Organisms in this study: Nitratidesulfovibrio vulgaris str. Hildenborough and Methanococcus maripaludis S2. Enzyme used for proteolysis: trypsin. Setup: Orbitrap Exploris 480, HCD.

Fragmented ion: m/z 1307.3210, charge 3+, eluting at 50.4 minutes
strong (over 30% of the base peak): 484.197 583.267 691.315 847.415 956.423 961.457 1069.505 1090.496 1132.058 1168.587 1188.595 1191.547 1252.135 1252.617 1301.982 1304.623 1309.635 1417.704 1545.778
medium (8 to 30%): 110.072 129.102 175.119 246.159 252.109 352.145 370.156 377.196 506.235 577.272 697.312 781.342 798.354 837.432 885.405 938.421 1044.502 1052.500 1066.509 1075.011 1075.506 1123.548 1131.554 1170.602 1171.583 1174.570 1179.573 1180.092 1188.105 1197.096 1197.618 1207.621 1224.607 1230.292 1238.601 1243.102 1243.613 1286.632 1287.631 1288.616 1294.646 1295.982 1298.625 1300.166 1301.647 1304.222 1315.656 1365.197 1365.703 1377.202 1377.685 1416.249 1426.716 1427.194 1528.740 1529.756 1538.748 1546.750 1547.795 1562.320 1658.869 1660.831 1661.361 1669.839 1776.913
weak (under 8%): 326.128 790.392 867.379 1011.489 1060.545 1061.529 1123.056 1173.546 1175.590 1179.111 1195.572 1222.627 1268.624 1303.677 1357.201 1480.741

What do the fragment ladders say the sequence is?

The neutral mass calculated from the precursor m/z 1307.3210 and charge 3+ is 3918.941 Da.

The y series is read from the C-terminus and starts from water plus a proton (19.018):
y1 175.119: +156.101 = R
y2 246.159: +71.040 = A
y3 377.196: +131.037 = M
y4 506.235: +129.039 = E
y5 577.272: +71.037 = A
y6 691.315: +114.043 = N
y7 790.392: +99.077 = V
y8 847.415: +57.023 = G
y9 961.457: +114.042 = N
y10 1090.496: +129.039 = E
y11 1191.547: +101.051 = T
y12 1304.623: +113.076 = L/I
y13 1417.704: +113.081 = L/I
y14 1545.778: +128.074 = Q
y15 1658.869: +113.091 = L/I
Whole peptide (MH+) minus the last y ion: 2261.08 = a stretch of undetermined residues

b series from the N-terminal end, starting value H+ (1.007):
b? 370.156: +369.149 = a stretch of undetermined residues
b? 484.197: +114.041 = N
b? 583.267: +99.070 = V
b? 697.312: +114.045 = N
b? 798.354: +101.042 = T
b? 885.405: +87.051 = S
b? 956.423: +71.018 = A
b? 1069.505: +113.082 = L/I
b? 1168.587: +99.082 = V
b? 1315.656: +147.069 = F

Between the cleavages of b 1315.656 and y 1658.869, by the precursor mass: 946.43 = a stretch of undetermined residues

Putting the steps together: {369.149}NVNTSALVF{946.43}LQLLTENGVNAEMAR. This is not a full sequence. Mass does not tell L from I, so L stands for either.

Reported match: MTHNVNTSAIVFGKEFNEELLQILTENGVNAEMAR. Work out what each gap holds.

369.149: MTH, 369.147 by calculation
946.43: GKEFNEEL, 946.440 by calculation
Peptide mass: 3918.924 Da (calculated).

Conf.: 0.99
Peak labels: {"175.12": "y1", "246.16": "y2", "377.20": "y3", "506.24": "y4", "577.27": "y5", "691.32": "y6", "790.39": "y7", "847.42": "y8", "961.46": "y9", "1090.50": "y10", "1191.55": "y11", "1304.62": "y12", "1417.70": "y13", "1545.78": "y14", "1658.87": "y15", "370.16": "b3", "484.20": "b4", "583.27": "b5", "697.31": "b6", "798.35": "b7", "885.41": "b8", "956.42": "b9", "1069.51": "b10", "1168.59": "b11", "1315.66": "b12", "1075.01": "b19^2", "1131.55": "b20^2", "1188.11": "b21^2", "1252.14": "b22^2", "1365.20": "b24^2", "1173.55": "y11-18", "1286.63": "y12-18", "1528.74": "y14-17", "1294.65": "y23-17^2", "1660.83": "y30-17^2", "352.15": "b3-18", "781.34": "b7-17", "867.38": "b8-18", "938.42": "b9-18", "1052.50": "b10-17", "1298.63": "b12-17", "1066.51": "b19-17^2", "1123.06": "b20-17^2", "1179.57": "b21-17^2", "1243.10": "b22-18^2", "1243.61": "b22-17^2", "1300.17": "b23-17^2", "1301.65": "prec-17^3", "252.11": "int. HN", "110.07": "immonium H", "1075.51": "b19^2 isotope", "1123.55": "b20-17^2 isotope", "1132.06": "b20^2 isotope", "1287.63": "y12-18 isotope", "1301.98": "prec-17^3 isotope", "1365.70": "b24^2 isotope", "1529.76": "y14-17 isotope"}